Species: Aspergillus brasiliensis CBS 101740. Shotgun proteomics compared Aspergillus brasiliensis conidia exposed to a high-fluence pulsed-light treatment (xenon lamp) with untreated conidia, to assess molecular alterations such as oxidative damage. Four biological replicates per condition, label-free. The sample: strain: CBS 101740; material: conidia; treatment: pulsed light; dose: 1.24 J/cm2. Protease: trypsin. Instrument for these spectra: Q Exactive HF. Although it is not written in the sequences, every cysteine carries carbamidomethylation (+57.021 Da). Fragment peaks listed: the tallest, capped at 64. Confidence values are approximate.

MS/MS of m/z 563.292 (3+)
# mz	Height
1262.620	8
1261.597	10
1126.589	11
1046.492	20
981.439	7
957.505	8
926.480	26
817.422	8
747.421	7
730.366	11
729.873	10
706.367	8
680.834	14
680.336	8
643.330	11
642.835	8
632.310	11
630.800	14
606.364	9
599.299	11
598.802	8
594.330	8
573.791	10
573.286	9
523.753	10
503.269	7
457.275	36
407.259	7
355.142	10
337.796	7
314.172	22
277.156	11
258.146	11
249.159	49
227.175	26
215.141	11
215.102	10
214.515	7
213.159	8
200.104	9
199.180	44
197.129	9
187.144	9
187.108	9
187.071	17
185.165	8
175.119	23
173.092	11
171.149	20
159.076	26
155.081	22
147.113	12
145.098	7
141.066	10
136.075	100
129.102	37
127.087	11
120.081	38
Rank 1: YLPGMSIGFQHPNVK (90%)
Calculated monoisotopic mass: 1686.8552 Da
Explained intensity: 37%
Bonds covered: 6 of 14
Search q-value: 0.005
Order not shown by the fragments: Y1-L2, P3-M5, S6-I7, G8-Q10, P12-V14
Interpreted peaks: immonium F = 120.081 | y1-H2O = 129.102 | immonium Y = 136.075 | y1 = 147.113 | a2 = 249.159 | b2 = 277.156 | y4 = 457.275 | y5 = 594.330 | y13++ = 706.367 | y8 = 926.480 | y10 = 1126.589